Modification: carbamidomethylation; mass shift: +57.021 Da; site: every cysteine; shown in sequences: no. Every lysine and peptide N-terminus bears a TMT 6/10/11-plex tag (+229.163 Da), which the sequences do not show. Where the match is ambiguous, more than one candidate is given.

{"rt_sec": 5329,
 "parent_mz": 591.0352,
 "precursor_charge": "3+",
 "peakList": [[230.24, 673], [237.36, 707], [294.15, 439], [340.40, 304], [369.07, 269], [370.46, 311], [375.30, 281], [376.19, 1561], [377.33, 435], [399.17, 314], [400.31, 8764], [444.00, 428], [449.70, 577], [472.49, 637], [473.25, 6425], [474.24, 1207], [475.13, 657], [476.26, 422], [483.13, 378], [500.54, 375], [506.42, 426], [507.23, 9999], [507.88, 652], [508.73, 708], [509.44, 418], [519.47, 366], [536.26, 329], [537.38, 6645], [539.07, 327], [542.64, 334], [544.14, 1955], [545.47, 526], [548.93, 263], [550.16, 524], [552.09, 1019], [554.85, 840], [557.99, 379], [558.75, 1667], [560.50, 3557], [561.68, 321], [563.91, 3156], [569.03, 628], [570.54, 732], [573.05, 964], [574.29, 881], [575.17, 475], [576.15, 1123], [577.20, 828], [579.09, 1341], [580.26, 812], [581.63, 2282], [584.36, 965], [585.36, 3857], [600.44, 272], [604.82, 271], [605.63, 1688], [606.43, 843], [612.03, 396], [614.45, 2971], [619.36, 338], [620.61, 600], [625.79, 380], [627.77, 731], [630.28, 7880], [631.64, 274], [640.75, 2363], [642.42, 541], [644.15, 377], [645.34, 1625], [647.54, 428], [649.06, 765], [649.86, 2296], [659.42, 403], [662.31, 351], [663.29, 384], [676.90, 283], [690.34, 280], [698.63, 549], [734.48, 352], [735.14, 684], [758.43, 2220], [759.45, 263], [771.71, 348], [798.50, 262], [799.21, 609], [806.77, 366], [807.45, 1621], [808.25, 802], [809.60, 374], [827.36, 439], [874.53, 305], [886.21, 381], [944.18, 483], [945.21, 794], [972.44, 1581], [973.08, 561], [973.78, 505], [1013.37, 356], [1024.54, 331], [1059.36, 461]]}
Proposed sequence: KPDVDITAPK
How sure: 99%
Other contenders: n/a
Error: -1.2 ppm
Intensity explained: 44%
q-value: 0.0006
From protein: AHNAK nucleoprotein (Ahnak, E9Q616)
Measured neutral mass: 1770.084 Da
Order not shown by the fragments: K1-D3, V4-D5
Assigned peaks:
y1 376.19
y2 473.25
y4 645.34
y5 758.43
y7 972.44
b3^2 400.31
b5^2 507.23
b6^2 563.91
b7^2 614.45
b8^2 649.86
b6-H2O^2 554.85
b8-H2O^2 640.75
y8^2 or y3 544.14
prec-H2O^3 585.36
y1 isotope 377.33
y2 isotope 474.24
y5 isotope 759.45

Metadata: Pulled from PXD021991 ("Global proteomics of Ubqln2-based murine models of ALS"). Species listed for the study: Homo sapiens and Mus musculus. Experimental condition: material: hippocampus; tmt channels: Ubqln2 knockout and wild type littermates mixed; method: TMT10-plex SPS-MS3, Orbitrap Fusion; fraction: 11. The digest was prepared with trypsin. The spectra were recorded with CID fragmentation. Fragment masses are of low resolution, good to about 0.5 m/z.